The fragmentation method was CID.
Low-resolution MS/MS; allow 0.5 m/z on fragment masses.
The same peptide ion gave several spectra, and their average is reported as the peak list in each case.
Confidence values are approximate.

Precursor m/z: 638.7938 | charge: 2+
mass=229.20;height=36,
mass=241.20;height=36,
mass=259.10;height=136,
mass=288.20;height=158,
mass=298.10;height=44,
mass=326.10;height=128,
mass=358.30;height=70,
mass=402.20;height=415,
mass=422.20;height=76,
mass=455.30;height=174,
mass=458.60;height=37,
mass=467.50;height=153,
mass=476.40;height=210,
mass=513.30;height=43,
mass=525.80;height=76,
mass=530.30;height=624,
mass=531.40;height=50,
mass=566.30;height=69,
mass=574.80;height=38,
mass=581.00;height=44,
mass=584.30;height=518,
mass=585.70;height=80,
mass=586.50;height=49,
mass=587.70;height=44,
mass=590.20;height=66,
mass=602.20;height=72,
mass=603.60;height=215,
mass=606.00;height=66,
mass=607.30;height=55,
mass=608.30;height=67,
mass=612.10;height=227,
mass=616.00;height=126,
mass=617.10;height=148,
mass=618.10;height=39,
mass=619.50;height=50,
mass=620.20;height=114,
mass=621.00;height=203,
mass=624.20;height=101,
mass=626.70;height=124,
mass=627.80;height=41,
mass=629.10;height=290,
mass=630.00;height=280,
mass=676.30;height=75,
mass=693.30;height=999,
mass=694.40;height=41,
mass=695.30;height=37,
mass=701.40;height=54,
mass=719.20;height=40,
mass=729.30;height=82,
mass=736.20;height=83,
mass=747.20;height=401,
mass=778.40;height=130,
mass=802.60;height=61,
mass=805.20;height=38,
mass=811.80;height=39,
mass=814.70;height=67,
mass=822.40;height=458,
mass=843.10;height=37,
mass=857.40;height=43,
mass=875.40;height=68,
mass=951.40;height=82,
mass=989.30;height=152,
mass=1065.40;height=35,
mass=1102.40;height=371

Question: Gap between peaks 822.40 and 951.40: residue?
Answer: Observed 129.00, residue mass 129.04, matched to glutamate (E).

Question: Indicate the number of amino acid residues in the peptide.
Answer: Its length is 10 residues.

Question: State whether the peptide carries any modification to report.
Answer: Yes. What should be reported: cyclisation to pyroglutamate on Q1.

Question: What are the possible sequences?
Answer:
1. Q[-17.0265]DVEEYQNLR: secure, 99%

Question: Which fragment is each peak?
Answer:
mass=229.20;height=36 ?,
mass=241.20;height=36 ?,
mass=259.10;height=136 ?,
mass=288.20;height=158 y2,
mass=298.10;height=44 a3,
mass=326.10;height=128 b3,
mass=358.30;height=70 ?,
mass=402.20;height=415 y3,
mass=422.20;height=76 ?,
mass=455.30;height=174 b4,
mass=458.60;height=37 ?,
mass=467.50;height=153 ?,
mass=476.40;height=210 y7++,
mass=513.30;height=43 y4-NH3,
mass=525.80;height=76 y8++,
mass=530.30;height=624 y4,
mass=531.40;height=50 y4 M+1,
mass=566.30;height=69 b5-H2O,
mass=574.80;height=38 ?,
mass=581.00;height=44 ?,
mass=584.30;height=518 b5,
mass=585.70;height=80 ?,
mass=586.50;height=49 ?,
mass=587.70;height=44 ?,
mass=590.20;height=66 ?,
mass=602.20;height=72 ?,
mass=603.60;height=215 ?,
mass=606.00;height=66 ?,
mass=607.30;height=55 ?,
mass=608.30;height=67 ?,
mass=612.10;height=227 ?,
mass=616.00;height=126 ?,
mass=617.10;height=148 ?,
mass=618.10;height=39 ?,
mass=619.50;height=50 ?,
mass=620.20;height=114 ?,
mass=621.00;height=203 ?,
mass=624.20;height=101 ?,
mass=626.70;height=124 ?,
mass=627.80;height=41 ?,
mass=629.10;height=290 ?,
mass=630.00;height=280 ?,
mass=676.30;height=75 y5-NH3,
mass=693.30;height=999 y5,
mass=694.40;height=41 y5 M+1,
mass=695.30;height=37 ?,
mass=701.40;height=54 ?,
mass=719.20;height=40 ?,
mass=729.30;height=82 b6-H2O,
mass=736.20;height=83 ?,
mass=747.20;height=401 b6,
mass=778.40;height=130 ?,
mass=802.60;height=61 ?,
mass=805.20;height=38 ?,
mass=811.80;height=39 ?,
mass=814.70;height=67 ?,
mass=822.40;height=458 y6,
mass=843.10;height=37 ?,
mass=857.40;height=43 b7-H2O,
mass=875.40;height=68 b7,
mass=951.40;height=82 y7,
mass=989.30;height=152 b8,
mass=1065.40;height=35 ?,
mass=1102.40;height=371 b9

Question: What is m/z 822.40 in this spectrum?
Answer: Ion y6 is the peak at m/z 822.40: the last 6 residues (EYQNLR), charge 1+.

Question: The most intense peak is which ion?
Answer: The identity of the m/z 693.30 peak is y5: the last 5 residues (YQNLR), charge 1+.

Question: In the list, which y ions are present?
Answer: y2, y3, y4, y5, y6, y7 and y8.